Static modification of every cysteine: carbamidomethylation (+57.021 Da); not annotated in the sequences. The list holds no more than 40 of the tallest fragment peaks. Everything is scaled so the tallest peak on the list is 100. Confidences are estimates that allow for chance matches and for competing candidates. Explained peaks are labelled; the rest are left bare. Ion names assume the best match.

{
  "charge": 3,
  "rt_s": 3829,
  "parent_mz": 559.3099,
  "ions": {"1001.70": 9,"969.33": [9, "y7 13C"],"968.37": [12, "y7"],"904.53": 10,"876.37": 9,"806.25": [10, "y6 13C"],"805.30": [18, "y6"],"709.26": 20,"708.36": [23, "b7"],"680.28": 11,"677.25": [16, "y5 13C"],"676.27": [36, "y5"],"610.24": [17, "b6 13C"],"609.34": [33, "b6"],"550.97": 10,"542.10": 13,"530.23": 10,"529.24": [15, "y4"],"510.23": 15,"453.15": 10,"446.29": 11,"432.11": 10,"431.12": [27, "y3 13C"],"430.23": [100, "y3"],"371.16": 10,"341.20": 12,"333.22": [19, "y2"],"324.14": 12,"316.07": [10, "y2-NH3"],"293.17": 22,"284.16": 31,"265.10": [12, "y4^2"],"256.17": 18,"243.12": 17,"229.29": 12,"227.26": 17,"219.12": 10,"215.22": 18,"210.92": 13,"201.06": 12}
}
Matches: {"VPIIEGVYEFVPWK": 0.99}
Modified residues: none
Share of listed intensity explained: 51%
Cleavages seen: 7 of 13
Protein match: SPbeta prophage-derived uncharacterized protein YopA (yopA, O31937)
Residues: 421-434
Protein's organism: Bacillus subtilis
Residues whose order the peaks leave open: V1-G6, W13-K14

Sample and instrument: Sample organism: Bacillus subtilis subsp. subtilis NCIB 3610 = ATCC 6051 = DSM 10. The digest was prepared with trypsin. Precursor fragmentation: HCD. Expect fragment mass errors of up to 0.5 m/z.